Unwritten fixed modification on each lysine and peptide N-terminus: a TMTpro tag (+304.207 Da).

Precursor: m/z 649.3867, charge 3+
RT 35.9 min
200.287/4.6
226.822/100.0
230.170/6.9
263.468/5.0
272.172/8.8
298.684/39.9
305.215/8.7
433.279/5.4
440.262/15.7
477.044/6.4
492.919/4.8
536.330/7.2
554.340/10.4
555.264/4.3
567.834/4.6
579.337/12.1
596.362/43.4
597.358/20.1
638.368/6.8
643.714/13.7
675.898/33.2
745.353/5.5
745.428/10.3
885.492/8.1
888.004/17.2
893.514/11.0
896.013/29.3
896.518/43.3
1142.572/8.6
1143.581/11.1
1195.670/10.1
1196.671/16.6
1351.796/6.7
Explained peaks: y5 (596.362), y5(2+) (298.684), b6(2+) (675.898), precursor-17(3+) (643.714), y5-17 (579.337), y2 (272.172), intact tag (305.215), b1 (433.279)
Putative peptide: QKLEQDPARPR (90%)
Modifications: only the fixed ones
Chemical formula: C72[13C]14H146N22[15N]4O24
Precursor error: +1.5 ppm
Explained intensity: 31%
Bond coverage: 3 of 10
Neutral mass: 1945.138 Da
Residues the ladder does not order: K2-D6, P7-R9, P10-R11

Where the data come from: Protease for the digest: trypsin. Data were collected on Orbitrap Fusion Lumos.